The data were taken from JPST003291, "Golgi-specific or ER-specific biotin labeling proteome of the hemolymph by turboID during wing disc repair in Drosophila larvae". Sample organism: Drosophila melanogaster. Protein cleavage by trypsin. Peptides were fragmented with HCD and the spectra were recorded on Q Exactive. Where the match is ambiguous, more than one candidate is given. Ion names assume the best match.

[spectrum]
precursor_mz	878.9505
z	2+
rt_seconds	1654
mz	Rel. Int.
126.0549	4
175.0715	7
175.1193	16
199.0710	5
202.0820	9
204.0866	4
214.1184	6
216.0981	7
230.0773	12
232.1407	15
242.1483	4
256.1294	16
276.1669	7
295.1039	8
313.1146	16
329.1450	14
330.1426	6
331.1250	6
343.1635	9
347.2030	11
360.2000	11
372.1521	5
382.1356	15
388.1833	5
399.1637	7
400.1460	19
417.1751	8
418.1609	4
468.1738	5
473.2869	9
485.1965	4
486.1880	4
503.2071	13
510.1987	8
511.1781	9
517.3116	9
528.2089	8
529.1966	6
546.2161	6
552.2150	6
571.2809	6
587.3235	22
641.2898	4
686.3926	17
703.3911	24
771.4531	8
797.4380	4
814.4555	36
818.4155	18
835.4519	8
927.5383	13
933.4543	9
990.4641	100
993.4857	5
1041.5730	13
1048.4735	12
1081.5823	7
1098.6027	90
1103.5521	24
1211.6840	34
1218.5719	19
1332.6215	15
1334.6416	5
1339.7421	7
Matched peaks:
y10	1098.6027
y7	814.4555
y11	1211.6840
y5	587.3235
b4-H2O	400.1460
y6	686.3926
b3-H2O	313.1146
y1	175.1193
y2	232.1407
y8	927.5383
y9	1041.5730
y3	360.2000
y4	473.2869
SN internal	202.0820
SNSQ internal	417.1751
b5-H2O	528.2089
SQ internal	216.0981
y10-NH3	1081.5823
y12	1339.7421
NSQ internal	330.1426
VN internal	214.1184
b5-NH3	529.1966
b5	546.2161
b3	331.1250
b2-H2O	199.0710
b6-H2O	641.2898
b4	418.1609
y7-NH3	797.4380
QI internal	242.1483
Plausible peptides: {"ESNSQIGNIQVNLQGR": 0.99}
Chemical formula: C71H121N25O27
Matched intensity: 48%
Backbone bonds with an ion: 13 of 15
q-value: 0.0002
Observed mass: 1755.886 Da